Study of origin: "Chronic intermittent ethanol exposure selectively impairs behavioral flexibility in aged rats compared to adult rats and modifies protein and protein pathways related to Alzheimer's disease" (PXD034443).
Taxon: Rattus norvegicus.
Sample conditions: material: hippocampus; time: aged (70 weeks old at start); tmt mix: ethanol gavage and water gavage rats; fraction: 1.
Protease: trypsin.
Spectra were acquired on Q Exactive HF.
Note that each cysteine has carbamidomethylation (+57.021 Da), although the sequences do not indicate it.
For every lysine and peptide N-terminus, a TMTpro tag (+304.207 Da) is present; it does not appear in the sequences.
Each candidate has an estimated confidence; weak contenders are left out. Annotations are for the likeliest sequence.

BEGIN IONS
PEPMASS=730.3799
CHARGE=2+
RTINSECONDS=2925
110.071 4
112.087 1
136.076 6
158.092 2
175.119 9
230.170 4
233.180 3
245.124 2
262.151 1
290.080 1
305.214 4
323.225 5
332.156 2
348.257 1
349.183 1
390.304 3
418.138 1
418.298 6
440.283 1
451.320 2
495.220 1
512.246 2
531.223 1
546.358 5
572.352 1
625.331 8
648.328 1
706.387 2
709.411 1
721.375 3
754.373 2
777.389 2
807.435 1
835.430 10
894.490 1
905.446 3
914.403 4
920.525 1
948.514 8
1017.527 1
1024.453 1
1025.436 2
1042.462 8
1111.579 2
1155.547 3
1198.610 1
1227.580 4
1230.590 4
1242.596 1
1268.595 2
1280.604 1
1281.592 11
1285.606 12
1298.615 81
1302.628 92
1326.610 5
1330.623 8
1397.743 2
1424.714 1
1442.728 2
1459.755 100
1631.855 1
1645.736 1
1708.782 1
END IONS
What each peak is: immonium R-NH3 112.087 | immonium Y 136.076 | y1-NH3 158.092 | y1 175.119 | y2-NH3 245.124 | y2 262.151 | cleaved tag 305.214 | y3-NH3 332.156 | y3 349.183 | a1 390.304 | b1 418.298 | y4-NH3 495.220 | y4 512.246 | b2 546.358 | y5 625.331 | b3 706.387 | p-H2O 2+ 721.375 | y6 754.373 | a4 807.435 | b4 835.430 | y7 914.403 | a5 920.525 | b5 948.514 | y8-H2O 1024.453 | y8-NH3 1025.436 | y8 1042.462 | b6 1111.579 | b7 1198.610 | p 1459.755
Candidates, best first:
1. LQCELYSSR	99%
Calculated monoisotopic mass: 1458.7462 Da; Explained intensity: 43%; From protein: Disco-interacting protein 2 homolog B (Dip2b, A0ABK0M0J6); Location: 1227-1235; Observed mass: 1458.745 Da; Stretches of unproven order: none